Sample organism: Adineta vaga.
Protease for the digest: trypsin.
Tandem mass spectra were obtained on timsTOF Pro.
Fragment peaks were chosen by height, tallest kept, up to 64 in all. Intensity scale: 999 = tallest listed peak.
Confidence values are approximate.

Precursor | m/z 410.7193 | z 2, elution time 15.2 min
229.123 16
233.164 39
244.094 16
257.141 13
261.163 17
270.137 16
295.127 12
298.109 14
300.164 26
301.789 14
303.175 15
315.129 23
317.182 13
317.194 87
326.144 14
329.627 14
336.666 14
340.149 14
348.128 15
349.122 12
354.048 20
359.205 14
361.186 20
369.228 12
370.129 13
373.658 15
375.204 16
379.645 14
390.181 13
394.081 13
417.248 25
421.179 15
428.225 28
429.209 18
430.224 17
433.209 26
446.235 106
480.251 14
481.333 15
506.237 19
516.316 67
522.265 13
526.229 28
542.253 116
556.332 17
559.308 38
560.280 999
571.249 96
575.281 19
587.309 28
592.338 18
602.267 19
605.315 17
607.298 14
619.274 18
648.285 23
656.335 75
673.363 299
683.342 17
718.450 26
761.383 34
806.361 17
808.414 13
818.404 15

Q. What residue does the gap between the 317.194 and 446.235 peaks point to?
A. The spacing comes out at 129.041. That corresponds to glutamate (E), residue mass 129.043.

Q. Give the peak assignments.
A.
- 317.194: y3 +AAR
- 446.235: y4 +E
- 560.280: y5 +N
- 673.363: y6 +L
- 261.163: b2 +FL
- 375.204: b3 +N
- 575.281: b5 +EA
- 300.164: y3-17
- 428.225: y4-18
- 429.209: y4-17
- 656.335: y6-17
- 233.164: a2
- 244.094: internal-NE
- 315.129: internal-NEA

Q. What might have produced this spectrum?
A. {"FLNEAAR": "98%"}

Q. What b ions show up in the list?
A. b2, b3 and b5.

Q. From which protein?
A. enoyl-CoA hydratase (EDS130_LOCUS1929, A0A813P0Z9, Adineta ricciae), residues 1127 to 1133 (shared; other genes: 6).

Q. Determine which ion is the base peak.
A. What appears at m/z 560.280 is y5, namely the last 5 residues (NEAAR), charge 1+.

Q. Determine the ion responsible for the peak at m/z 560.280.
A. m/z 560.280 is due to y5, that is, the last 5 residues (NEAAR), charge 1+.